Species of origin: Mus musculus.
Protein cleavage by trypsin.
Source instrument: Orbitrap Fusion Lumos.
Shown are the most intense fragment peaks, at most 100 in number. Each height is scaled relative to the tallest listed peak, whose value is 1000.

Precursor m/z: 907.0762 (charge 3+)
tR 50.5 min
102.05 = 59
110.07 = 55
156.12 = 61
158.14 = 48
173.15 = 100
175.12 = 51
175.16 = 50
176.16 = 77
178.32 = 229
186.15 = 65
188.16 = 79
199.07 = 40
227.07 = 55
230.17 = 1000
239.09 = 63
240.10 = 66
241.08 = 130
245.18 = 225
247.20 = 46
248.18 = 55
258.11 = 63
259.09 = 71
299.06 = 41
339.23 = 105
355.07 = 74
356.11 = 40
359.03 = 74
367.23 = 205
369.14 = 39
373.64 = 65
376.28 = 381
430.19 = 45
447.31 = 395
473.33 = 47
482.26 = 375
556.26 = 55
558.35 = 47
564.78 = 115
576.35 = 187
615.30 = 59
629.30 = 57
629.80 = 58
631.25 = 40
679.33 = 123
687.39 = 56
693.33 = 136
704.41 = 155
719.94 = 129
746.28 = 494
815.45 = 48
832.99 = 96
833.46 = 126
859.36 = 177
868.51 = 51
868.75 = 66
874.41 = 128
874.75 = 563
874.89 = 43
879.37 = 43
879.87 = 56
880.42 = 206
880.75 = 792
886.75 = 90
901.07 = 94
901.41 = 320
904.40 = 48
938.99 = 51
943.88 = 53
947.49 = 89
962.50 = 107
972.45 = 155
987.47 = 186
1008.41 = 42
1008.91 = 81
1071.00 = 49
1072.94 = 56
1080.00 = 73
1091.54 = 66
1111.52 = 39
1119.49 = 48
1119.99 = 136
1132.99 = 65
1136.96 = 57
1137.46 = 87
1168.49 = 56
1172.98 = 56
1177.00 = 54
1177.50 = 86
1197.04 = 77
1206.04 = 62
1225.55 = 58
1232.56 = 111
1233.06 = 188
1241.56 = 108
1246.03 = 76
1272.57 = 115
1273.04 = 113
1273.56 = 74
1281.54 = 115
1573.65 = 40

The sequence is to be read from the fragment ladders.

Precursor m/z 907.0762, charge 3+, neutral mass 2718.207 Da.

Starting from water plus a proton (19.018), the y series reads from the C-terminus:
y1 376.28: +357.26 = K(+229.16)
y2 447.31: +71.03 = A
y3 576.35: +129.04 = E
y4 704.41: +128.06 = Q
y5 833.46: +129.05 = E
y6 962.50: +129.04 = E
y7 1091.54: +129.04 = E
From the final y ion to the whole peptide (MH+): 1627.67 = a stretch that the mass alone does not identify

Series: b; read from: N-terminus; start: a proton (1.007):
b1 367.23: +366.22 = H with the terminal +229.16
b2 482.26: +115.03 = D
b3 631.25: +148.99 = C(+45.99)
b4 746.28: +115.03 = D
b5 859.36: +113.08 = L/I
b6 972.45: +113.09 = L/I

Given the precursor mass, the b ion at 972.45 and the y ion at 1091.54 break bonds that are 656.23 apart: a stretch that the mass alone does not identify

These steps get as far as [TMT6plex]-HDC[Methylthio]DLL(656.23 Da)EEEQEAK[TMT6plex], leaving the gaps open. Any L could be I.

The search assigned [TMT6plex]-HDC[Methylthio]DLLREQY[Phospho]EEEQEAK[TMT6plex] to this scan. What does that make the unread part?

- REQY[Phospho]: calculated 656.232, observed 656.23
The peptide's calculated mass is 2718.207 Da.

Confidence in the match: 99%
Peak assignments: imm(E) = 102.05; imm(H) = 110.07; intact tag = 230.17; a1 = 339.23; b1 = 367.23; b4++ = 373.64; y1 = 376.28; b5++ = 430.19; y2 = 447.31; b2 = 482.26; b7-NH3++ = 556.26; y3-H2O = 558.35; b7++ = 564.78; y3 = 576.35; b8++ = 629.30; b8++ 13C = 629.80; b3 = 631.25; y4-NH3 = 687.39; b9++ = 693.33; y4 = 704.41; b4 = 746.28; y5-H2O = 815.45; y5 = 833.46; b5 = 859.36; p-H3PO4+++ = 874.41; b11++ = 879.37; b11++ 13C = 879.87; p-H2O+++ = 901.07; p-NH3+++ = 901.41; b12++ = 943.88; y6 = 962.50; b6 = 972.45; y13++ = 987.47; b13++ = 1008.41; b13++ 13C = 1008.91; y7 = 1091.54; b7-NH3 = 1111.52; y15++ = 1119.49; b15++ = 1136.96; b15++ 13C = 1137.46; y16-NH3++ = 1168.49; y16++ = 1177.00; y16++ 13C = 1177.50; y10-H2O = 1573.65